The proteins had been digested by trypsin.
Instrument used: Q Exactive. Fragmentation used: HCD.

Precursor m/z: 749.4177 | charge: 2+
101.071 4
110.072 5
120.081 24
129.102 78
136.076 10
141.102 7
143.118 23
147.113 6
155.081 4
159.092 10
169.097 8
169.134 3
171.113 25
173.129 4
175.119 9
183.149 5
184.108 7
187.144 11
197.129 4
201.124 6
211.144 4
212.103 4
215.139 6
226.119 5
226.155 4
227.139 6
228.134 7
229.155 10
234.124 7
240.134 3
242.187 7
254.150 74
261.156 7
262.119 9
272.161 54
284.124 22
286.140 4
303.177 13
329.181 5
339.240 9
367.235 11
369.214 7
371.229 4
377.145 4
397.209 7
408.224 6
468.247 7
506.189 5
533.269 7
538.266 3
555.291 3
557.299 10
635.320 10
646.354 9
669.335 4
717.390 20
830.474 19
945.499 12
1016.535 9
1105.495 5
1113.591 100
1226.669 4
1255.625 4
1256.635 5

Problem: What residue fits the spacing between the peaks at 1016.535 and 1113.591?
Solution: The distance between the peaks is 97.056, which fits the residue mass of proline (P), 97.053.

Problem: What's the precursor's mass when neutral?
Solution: From (m/z − 1.00728) × 2 we get 1496.821 Da.

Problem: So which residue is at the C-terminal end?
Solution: It is arginine (R).

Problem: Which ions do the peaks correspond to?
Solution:
141.102 → PA-CO internal
143.118 → a2
169.097 → PA internal
171.113 → b2
175.119 → y1
183.149 → LP-CO internal
187.144 → LT-CO internal
197.129 → LT-H2O internal
211.144 → LP internal
215.139 → LT internal
254.150 → b3-H2O
272.161 → b3
284.124 → PAD internal
303.177 → y3
367.235 → b4-H2O
397.209 → LPAD internal
468.247 → PADIA internal
533.269 → y5
557.299 → y11++
646.354 → y6
717.390 → y7
830.474 → y8
945.499 → y9
1016.535 → y10
1113.591 → y11
1226.669 → y12

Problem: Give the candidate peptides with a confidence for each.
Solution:
1) GLTLPADIALTEGAR 99%

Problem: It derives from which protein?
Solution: AMOP domain-containing protein (BOX15_Mlig006401g1, A0A267F5K1), residues 956 to 970; it is shared, with other genes numbering 3.

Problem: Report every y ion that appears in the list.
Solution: y1, y3, y5, y6, y7, y8, y9, y10, y11 and y12.

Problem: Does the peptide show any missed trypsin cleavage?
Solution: The peptide contains none.

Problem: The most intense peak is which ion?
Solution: The ion y11 accounts for m/z 1113.591: the last 11 residues (PADIALTEGAR), charge 1+.